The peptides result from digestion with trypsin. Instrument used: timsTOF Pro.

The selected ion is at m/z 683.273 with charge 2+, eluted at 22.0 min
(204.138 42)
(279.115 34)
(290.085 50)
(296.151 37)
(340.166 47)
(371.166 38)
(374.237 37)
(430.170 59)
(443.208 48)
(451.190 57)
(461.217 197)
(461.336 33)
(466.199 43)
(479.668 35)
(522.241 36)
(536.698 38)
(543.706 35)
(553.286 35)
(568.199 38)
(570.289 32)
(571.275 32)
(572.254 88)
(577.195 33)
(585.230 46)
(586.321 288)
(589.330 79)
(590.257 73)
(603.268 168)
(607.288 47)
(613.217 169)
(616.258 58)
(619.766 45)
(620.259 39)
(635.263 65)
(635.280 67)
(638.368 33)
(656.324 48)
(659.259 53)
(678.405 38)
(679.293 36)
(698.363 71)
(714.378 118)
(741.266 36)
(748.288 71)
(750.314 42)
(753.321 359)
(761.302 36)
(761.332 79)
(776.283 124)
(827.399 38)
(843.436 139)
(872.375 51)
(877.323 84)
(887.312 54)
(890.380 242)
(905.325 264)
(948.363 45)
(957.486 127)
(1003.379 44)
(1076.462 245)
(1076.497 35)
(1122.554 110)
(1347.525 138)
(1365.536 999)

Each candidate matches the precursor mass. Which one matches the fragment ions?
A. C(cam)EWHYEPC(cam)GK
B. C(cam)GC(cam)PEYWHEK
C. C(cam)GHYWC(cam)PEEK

The answer is A, C(cam)EWHYEPC(cam)GK. b and y ions matched in the spectrum: 10 for A, 0 for B and 0 for C.

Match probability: 99%
Peak identities:
- 204.138: y2
- 290.085: b2
- 430.170: HYE internal
- 443.208: y4-H2O
- 461.217: y4
- 572.254: y5-H2O
- 590.257: y5
- 613.217: b4
- 748.288: a5
- 753.321: y6
- 776.283: b5
- 872.375: y7-H2O
- 887.312: b6-H2O
- 890.380: y7
- 905.325: b6
- 1076.462: y8
- 1365.536: precursor